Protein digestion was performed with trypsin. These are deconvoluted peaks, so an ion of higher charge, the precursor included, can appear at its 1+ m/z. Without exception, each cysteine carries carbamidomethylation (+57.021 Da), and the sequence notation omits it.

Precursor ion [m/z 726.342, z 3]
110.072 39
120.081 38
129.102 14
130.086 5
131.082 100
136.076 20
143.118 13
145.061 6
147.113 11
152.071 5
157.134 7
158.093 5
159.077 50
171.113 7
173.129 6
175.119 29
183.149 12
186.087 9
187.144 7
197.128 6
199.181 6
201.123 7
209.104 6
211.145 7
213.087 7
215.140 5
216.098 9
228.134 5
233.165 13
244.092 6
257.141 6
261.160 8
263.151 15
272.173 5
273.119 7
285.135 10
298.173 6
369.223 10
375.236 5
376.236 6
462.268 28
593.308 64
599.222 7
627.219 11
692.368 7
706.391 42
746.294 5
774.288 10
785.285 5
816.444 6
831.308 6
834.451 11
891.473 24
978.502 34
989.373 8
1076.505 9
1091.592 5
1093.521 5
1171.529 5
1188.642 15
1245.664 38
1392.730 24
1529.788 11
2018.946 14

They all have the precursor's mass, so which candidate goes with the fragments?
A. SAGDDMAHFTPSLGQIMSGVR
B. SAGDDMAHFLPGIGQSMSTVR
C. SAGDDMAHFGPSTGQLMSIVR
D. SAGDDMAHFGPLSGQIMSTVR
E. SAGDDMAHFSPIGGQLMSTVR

SAGDDMAHFGPLSGQIMSTVR, labeled D. In terms of matched b and y ions, the counts are 8 for A, 12 for B, 11 for C, 18 for D and 14 for E.

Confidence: 99%
Assignments:
mz,ion
110.07,imm(H)
120.08,imm(F)
131.08,a2
145.06,SG internal
158.09,y1-NH3
159.08,b2
173.13,LS-CO internal
175.12,y1
183.15,PL-CO internal
186.09,GQ internal
201.12,LS internal
209.10,AH internal
211.15,PL internal
216.10,b3
244.09,AGD internal
257.14,HF-CO internal
273.12,SGQ internal
285.14,HF internal
375.24,y3
462.27,y4
593.31,y5
706.39,y6
785.29,b8
816.44,y7-H2O
834.45,y7
891.47,y8
978.50,y9
989.37,b10
1091.59,y10
1188.64,y11
1245.66,y12
1392.73,y13
1529.79,y14
2018.95,y19